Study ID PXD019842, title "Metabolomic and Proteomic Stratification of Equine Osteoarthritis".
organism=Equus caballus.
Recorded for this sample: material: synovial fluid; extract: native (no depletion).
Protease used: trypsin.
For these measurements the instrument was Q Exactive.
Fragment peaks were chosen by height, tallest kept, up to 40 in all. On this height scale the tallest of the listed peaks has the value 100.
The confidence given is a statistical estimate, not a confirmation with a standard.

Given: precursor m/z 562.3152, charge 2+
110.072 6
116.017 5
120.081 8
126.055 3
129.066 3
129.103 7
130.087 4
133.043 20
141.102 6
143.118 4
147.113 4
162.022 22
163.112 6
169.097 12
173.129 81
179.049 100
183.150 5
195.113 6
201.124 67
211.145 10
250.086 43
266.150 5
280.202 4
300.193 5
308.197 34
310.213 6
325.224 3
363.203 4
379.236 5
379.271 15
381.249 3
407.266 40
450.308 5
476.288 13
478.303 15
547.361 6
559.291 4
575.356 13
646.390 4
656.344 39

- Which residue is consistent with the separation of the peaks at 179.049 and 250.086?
  gap=71.037; residue=alanine (A); residue mass=71.037

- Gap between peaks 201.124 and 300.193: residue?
  Spacing 99.069 -> valine (V), residue mass 99.068.

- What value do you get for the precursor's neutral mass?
  With 1.00728 as the proton mass, (m/z − 1.00728) × 2 = 1122.616 Da.

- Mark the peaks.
  y1 179.05; a2 173.13; b2 201.12; y2 250.09; internal-PPLV 407.27; y6 656.34; internal-PPL 308.20; Imm-C(cam) 133.04; internal-PPLVA 478.30; internal-PAPPLV 575.36; internal-PAPPL 476.29; internal-PA 169.10; internal-PL 211.15; internal-IVP 310.21; internal-PP 195.11; internal-PA-CO 141.10; b4-H2O 379.24; internal-PL-CO 183.15; internal-PAP 266.15; b3 300.19; internal-PAPP 363.20; y5 559.29; internal-IVPA 381.25

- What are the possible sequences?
  * SIVPAPPLVAC[Carbamidomethyl] [confident]